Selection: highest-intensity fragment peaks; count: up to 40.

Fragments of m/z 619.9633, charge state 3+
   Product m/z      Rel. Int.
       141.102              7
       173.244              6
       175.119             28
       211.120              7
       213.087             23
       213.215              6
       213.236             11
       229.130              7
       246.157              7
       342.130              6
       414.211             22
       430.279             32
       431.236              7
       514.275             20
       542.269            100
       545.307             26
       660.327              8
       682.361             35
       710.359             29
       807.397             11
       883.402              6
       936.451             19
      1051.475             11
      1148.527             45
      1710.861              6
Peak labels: y1+ +R (175.119), y2+ +A (246.157), y4+ +AL (430.279), y5+ +D (545.307), y6+ +D (660.327), y8+ +EF (936.451), y10+ +PD (1148.527), b4+ (414.211), b5+ +Q (542.269), b7+ +PA (710.359), b10+ +PDE (1051.475), y2-NH3+ (229.130), b2-NH3+ (211.120), a5+ (514.275), a7+ (682.361), internal-PD (213.087), internal-PDE (342.130)
Match: ARGEQPAPDEFDDALAR
Probability correct: 99%
Modifications: none | Chemical formula: C78H120N24O29 | Precursor mass error: +1.5 ppm | Intensity explained: 87% | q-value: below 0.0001 | Observed mass: 1856.868 Da | Order not shown by the fragments: A1-E4, P6-A7, P8-D9, A14-L15

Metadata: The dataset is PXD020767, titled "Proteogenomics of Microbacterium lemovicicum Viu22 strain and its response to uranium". The biological source of the sample is Microbacterium sp. LEw-1055. Recorded for this sample: strain: Viu22. Enzymatic digestion was performed using trypsin. Source instrument: Q Exactive HF.